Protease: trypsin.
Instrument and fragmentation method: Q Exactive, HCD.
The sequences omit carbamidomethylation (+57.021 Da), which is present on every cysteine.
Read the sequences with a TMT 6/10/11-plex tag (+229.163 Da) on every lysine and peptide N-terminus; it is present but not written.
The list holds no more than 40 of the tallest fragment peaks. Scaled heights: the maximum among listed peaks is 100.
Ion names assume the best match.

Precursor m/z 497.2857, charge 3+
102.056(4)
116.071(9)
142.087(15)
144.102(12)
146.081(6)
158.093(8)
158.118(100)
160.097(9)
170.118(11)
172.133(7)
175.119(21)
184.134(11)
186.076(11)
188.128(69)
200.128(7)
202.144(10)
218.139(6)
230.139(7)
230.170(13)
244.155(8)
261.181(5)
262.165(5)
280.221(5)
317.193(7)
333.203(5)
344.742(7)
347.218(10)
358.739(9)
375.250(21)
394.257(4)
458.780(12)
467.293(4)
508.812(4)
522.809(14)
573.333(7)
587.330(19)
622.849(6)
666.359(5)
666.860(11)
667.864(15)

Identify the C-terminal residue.
The residue is arginine (R).

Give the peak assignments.
- imm. E, 102.056
- y1-NH3+, 158.093
- y1+, 175.119
- tag ion, 230.170
- y3+, 317.193
- b2++, 358.739
- b3++, 394.257
- b4++, 458.780
- b5++, 522.809
- b6++, 587.330
- b7++, 622.849

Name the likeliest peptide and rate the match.
KEAEQEAAR (confidence 99%)

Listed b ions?
b2, b3, b4, b5, b6 and b7.

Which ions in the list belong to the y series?
y1 and y3.

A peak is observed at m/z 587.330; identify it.
The annotation at m/z 587.330 is b6++, which stands for the first 6 residues (KEAEQE), charge 2+.